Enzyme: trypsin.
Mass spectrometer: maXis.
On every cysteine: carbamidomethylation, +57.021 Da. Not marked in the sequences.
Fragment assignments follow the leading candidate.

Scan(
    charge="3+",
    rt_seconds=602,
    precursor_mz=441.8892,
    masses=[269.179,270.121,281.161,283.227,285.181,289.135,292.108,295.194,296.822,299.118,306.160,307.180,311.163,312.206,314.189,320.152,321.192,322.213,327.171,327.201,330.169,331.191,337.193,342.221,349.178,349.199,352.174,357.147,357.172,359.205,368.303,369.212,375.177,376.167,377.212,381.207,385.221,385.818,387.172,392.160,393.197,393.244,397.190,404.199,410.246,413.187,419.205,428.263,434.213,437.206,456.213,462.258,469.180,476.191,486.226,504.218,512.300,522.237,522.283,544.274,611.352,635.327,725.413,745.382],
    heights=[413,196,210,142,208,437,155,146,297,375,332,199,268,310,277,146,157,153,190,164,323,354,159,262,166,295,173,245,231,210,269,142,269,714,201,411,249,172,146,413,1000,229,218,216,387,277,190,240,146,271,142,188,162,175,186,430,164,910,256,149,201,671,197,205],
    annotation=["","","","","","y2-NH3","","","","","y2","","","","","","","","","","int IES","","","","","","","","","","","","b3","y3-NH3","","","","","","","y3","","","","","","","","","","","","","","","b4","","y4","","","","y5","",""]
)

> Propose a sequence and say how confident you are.
* KDMEGKIESMR | 0.98

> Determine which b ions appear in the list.
b3 and b4.

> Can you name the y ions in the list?
y2, y3, y4 and y5.

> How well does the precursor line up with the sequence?
The calculated m/z is 441.8847, so the error is +10.2 ppm.